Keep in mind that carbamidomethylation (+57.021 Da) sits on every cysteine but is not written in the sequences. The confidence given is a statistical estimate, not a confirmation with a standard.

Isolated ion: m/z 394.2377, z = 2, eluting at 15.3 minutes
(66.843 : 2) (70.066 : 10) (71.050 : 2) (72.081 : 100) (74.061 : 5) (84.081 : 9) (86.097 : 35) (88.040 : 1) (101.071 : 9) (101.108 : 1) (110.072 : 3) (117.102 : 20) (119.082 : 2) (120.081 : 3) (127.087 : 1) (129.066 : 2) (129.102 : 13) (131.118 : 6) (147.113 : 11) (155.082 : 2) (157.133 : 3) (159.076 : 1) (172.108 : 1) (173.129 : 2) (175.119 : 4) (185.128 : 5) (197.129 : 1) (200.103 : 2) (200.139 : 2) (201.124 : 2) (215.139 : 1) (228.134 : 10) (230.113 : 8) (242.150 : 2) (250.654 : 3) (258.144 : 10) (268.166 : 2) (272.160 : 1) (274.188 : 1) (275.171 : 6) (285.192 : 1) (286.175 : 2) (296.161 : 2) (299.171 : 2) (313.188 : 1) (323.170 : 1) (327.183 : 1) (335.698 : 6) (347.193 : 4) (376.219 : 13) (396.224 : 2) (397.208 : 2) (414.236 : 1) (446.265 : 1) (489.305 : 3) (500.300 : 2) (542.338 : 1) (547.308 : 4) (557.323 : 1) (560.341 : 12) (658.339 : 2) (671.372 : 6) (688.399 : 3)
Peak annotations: {"72.081": "imm. V", "74.061": "imm. T", "84.081": "imm. K-17", "86.097": "imm. L/I", "101.071": "imm. Q", "101.108": "imm. K", "129.102": "y1-18", "147.113": "y1", "157.133": "int(AL-28)", "172.108": "int(QA-28)", "185.128": "int(AL)", "197.129": "int(LT-18)", "200.103": "int(QA)", "200.139": "a2", "215.139": "int(LT)", "228.134": "b2", "230.113": "int(TQ)", "258.144": "y2-17", "268.166": "int(ALT-18)", "272.160": "y5-17(2+)", "275.171": "y2", "286.175": "int(ALT)", "299.171": "b3", "313.188": "int(QAL)", "335.698": "y6-18(2+)", "376.219": "y3", "414.236": "int(QALT)", "489.305": "y4", "560.341": "y5", "671.372": "y6-17", "688.399": "y6"}
Best candidate: VQALTQK, near certain, 99%
Mods: none
Intensity explained: 75%
Cleavages seen: 6 of 6
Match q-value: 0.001
From protein: Complement C3 (C3, A0A8C0NYP3)
Species: Canis lupus

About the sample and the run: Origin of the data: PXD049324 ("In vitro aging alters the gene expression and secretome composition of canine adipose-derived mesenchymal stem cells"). The sample originates from Canis lupus familiaris. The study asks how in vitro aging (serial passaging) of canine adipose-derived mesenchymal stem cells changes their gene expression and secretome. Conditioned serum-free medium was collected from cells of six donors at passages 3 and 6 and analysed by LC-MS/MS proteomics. Experimental condition: strain: adipose-derived mesenchymal stem cells; material: secretome (conditioned culture medium); health: healthy donor; medium: serum-free DMEM low glucose, 48 h; extract: TCA/deoxycholate protein precipitation, trypsin digest. The proteins had been digested by trypsin. Run on Q Exactive Plus.